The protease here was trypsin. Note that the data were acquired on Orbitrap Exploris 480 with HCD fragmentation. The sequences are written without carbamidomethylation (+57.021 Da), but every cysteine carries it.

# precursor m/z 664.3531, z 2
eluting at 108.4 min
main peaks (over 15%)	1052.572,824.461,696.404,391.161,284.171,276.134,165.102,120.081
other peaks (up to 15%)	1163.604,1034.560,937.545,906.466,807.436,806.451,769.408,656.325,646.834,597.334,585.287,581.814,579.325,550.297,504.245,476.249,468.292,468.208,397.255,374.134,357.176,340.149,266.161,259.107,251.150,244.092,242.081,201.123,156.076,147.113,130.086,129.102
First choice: FQDLQVEALHK [very high]
PTMs: none; Formula: C60H94N16O18; Calculated monoisotopic mass: 1326.6932 Da; Error: -1.2 ppm; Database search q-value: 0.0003; Specificity: one end was not made by the enzyme
Fragment assignments: 120.081 = imm. F; 1052.572 = y9+; 391.161 = b3+; 284.171 = y2+; 276.134 = b2+; 696.404 = y6+; 824.461 = y7+; 937.545 = y8+; 597.334 = y5+; 259.107 = b2-NH3+; 266.161 = y2-H2O+; 468.292 = y4+; 807.436 = y7-NH3+; 244.092 = int QD; 357.176 = int QDL; 397.255 = y3+; 374.134 = b3-NH3+; 147.113 = y1+; 806.451 = y7-H2O+; 1034.560 = y9-H2O+; 581.814 = y10-H2O++; 251.150 = int LH; 579.325 = y5-H2O+; 129.102 = y1-H2O+; 504.245 = b4+; 130.086 = y1-NH3+; 476.249 = a4+